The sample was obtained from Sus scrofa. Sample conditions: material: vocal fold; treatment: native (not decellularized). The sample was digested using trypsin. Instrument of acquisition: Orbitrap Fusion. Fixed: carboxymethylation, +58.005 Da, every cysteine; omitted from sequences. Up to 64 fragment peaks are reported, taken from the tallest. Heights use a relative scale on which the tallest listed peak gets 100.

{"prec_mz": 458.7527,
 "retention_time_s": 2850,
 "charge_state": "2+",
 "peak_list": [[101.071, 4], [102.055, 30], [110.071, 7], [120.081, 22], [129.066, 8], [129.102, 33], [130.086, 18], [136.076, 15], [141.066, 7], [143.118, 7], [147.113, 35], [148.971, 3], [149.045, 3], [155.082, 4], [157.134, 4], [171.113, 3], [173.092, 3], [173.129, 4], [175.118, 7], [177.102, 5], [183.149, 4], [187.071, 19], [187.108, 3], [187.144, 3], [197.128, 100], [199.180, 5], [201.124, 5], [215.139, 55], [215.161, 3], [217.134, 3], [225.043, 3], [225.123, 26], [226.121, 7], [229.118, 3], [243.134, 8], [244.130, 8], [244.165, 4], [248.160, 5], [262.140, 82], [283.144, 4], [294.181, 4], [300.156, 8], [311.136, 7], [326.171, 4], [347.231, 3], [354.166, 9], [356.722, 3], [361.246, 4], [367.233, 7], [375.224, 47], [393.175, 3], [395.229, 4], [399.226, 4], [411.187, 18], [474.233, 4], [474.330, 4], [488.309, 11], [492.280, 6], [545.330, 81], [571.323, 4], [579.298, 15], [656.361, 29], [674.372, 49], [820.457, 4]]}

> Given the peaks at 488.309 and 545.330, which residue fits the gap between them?
The residue mass of glycine (G) is 57.021, which matches the gap of 57.021.

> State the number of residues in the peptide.
8 amino acid residues.

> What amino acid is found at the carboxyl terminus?
K, lysine.

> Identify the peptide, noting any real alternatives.
ELEGLIDK
How sure: 0.99

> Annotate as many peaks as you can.
y2 at 262.140, y5 at 545.330, a2 at 215.139, y6 at 674.372, y3 at 375.224, y1 at 147.113, y1-H2O at 129.102, a1 at 102.055, y6-H2O at 656.361, b2-H2O at 225.123, int EG at 187.071, b4-H2O at 411.187, y1-NH3 at 130.086, y4 at 488.309, b3-H2O at 354.166, int LEG at 300.156, y2-H2O at 244.130, b2 at 243.134, int GL-CO at 143.118, int ID-CO at 201.124, int GLID at 399.226, int GL at 171.113, int ID at 229.118